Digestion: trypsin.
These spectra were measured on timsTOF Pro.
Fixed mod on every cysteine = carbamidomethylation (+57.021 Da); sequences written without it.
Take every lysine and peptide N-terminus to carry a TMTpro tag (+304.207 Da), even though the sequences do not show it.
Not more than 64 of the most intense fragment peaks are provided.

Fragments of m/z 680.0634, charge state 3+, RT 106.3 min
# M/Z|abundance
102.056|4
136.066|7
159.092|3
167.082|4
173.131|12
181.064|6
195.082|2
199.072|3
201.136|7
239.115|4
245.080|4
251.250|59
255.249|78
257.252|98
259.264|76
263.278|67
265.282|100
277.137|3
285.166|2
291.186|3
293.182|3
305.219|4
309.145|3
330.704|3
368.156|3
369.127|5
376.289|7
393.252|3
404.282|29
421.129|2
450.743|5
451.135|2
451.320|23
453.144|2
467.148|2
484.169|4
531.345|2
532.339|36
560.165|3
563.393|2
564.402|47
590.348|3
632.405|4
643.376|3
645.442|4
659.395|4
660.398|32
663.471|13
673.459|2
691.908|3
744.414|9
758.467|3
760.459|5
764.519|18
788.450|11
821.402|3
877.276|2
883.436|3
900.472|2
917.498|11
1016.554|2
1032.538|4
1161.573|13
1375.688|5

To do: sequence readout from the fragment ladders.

The precursor's neutral mass is 2037.168 Da, given m/z 680.0634 and charge 3+.

Here is the y series, read from the C-terminus and starting from water plus a proton (19.018):
y1 451.320: +432.302 = K(+304.21)
y2 564.402: +113.082 = L/I
y3 663.471: +99.069 = V
y4 764.519: +101.048 = T
Last y -> MH+ (whole peptide): 1273.66 = unidentified residues

b ladder as read from the N-terminus, with a proton (1.007) as the base:
b1 404.282: +403.275 = V with the terminal +304.21
b2 532.339: +128.057 = Q
b3 660.398: +128.059 = Q
b4 788.450: +128.052 = Q
b5 917.498: +129.048 = E
b7 1161.573: +244.075 = tentatively D + E, or M(+15.99) + P, order unknown
b9 1375.688: +214.115 = tentatively D + V, or L/I + T, order unknown
From the final b ion to the whole peptide (MH+ minus water): 644.48 = unidentified residues

b 1161.573 plus y 764.519 differs from the neutral mass plus two protons by 113.09 = L/I

Putting the steps together: VQQQE[244.075 Da]LTVLK. This is not a full sequence. L is written for L/I.

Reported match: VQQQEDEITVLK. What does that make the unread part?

DE weighs 244.070, for the gap of 244.075.
The peptide's calculated mass is 2037.160 Da.

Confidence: secure, 99%
Assignments: {"y1": 451.320, "y2": 564.402, "y3": 663.471, "y4": 764.519, "b1": 404.282, "b2": 532.339, "b3": 660.398, "b4": 788.450, "b5": 917.498, "b7": 1161.573, "b9": 1375.688, "b3-NH3": 643.376, "b5-NH3": 900.472, "a1": 376.289, "a3": 632.405, "a4": 760.459, "imm(E)": 102.056}